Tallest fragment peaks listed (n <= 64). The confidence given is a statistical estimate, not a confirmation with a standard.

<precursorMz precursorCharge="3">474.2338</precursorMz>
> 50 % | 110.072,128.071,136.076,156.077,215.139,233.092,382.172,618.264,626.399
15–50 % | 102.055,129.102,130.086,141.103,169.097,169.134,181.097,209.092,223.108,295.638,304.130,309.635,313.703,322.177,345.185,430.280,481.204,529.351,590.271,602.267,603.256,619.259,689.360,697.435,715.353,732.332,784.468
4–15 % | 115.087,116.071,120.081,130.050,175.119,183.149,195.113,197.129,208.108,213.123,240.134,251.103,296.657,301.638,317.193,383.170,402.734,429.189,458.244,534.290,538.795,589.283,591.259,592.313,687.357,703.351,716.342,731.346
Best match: (pyro)-QPTGDHIPPIPEH
Est. probability: 0.99
PTMs: cyclisation to pyroglutamate on the N-terminus; Theoretical neutral mass: 1419.6783 Da; Precursor error: +0.9 ppm; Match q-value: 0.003; Protein: Uncharacterized protein (HERILL_LOCUS5469, A0A7R8UL02); Location: 85-97
What each peak is:
m/z 102.055: imm E
m/z 110.072: imm H
m/z 156.077: y1
m/z 181.097: a2
m/z 209.092: b2
m/z 296.657: y5++
m/z 345.185: y6++
m/z 382.172: y3
m/z 534.290: internal PPIPE
m/z 592.313: y5
m/z 689.360: y6
m/z 732.332: b7

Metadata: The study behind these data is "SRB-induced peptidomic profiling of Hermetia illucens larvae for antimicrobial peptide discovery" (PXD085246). Origin (species): Hermetia illucens. Sample conditions: material: whole larvae; time: fifth-instar larvae, 24 h after challenge; treatment: untreated control; extract: 8 M urea lysate, ultrafiltration filtrate (peptides). Enzyme field: none; sample not digested. The mass spectrometer used was Q Exactive HF-X, with HCD as the fragmentation method.